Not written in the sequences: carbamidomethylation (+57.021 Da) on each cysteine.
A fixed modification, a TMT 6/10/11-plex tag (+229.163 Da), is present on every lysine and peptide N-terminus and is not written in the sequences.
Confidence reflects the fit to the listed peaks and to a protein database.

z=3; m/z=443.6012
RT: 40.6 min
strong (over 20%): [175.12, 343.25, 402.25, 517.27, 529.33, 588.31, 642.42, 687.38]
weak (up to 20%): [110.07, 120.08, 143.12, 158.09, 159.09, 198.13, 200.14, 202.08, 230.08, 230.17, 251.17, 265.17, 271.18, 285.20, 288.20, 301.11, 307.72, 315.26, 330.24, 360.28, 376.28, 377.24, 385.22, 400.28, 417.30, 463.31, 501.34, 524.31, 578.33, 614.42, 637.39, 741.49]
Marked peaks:
m/z 175.12: y1
m/z 288.20: y2
m/z 402.25: y3
m/z 517.27: y4
m/z 588.31: y5
m/z 687.38: y6
m/z 343.25: b1
m/z 529.33: b2
m/z 642.42: b3
m/z 741.49: b4
m/z 158.09: y1-NH3
m/z 271.18: y2-NH3
m/z 385.22: y3-NH3
m/z 315.26: a1
m/z 501.34: a2
m/z 614.42: a3
m/z 230.08: internal DN
m/z 301.11: internal ADN
m/z 159.09: immonium W
m/z 230.17: tag ion
Assignment: LWIVADNLR (99%)
Modified residues: only the fixed ones; Precursor error: +0.2 ppm; Explained intensity: 79%; Backbone bonds with an ion: 8 of 8; Observed mass: 1327.782 Da; Peptide ends: one end was not made by the enzyme; Residues whose order the peaks leave open: none

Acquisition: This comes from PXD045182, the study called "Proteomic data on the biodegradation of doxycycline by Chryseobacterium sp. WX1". Sample: Chryseobacterium sp. P567. Protein digestion was performed with trypsin. Fragment spectra were generated by HCD and measured on Orbitrap Exploris 480.